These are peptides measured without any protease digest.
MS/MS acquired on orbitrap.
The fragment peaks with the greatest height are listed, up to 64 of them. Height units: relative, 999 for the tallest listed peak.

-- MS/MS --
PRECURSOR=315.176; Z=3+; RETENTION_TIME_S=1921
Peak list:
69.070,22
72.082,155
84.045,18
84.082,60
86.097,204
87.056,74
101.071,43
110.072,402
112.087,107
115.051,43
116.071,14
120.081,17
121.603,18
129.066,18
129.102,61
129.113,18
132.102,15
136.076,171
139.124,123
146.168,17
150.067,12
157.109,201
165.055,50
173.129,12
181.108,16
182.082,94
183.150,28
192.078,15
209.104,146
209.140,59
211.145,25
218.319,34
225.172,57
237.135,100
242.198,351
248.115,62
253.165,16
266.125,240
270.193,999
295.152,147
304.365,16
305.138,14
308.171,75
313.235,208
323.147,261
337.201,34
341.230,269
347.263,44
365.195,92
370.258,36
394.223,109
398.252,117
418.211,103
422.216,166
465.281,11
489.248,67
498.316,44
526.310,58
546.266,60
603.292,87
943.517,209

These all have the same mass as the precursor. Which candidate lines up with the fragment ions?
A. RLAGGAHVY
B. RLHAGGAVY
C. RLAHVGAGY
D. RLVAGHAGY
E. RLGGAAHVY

A (RLAGGAHVY). How many b and y ions match? 9 for A, 2 for B, 4 for C, 2 for D and 5 for E.

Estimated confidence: 99%
Peak annotations:
immonium V 72.082
immonium L/I 86.097
internal GG-CO 87.056
internal AG-CO 101.071
immonium H 110.072
immonium R-NH3 112.087
internal GG 115.051
internal AG 129.066
a1 129.113
immonium Y 136.076
internal AH-CO 181.108
y1 182.082
internal AH 209.104
internal HV-CO 209.140
internal HV 237.135
a2 242.198
b2-NH3 253.165
internal GAH 266.125
b2 270.193
internal AHV 308.171
a3 313.235
internal GGAH 323.147
b3 341.230
internal GAHV 365.195
a4 370.258
b4 398.252
y3 418.211
y4 489.248
a6 498.316
b6 526.310
y5 546.266
y6 603.292
precursor 943.517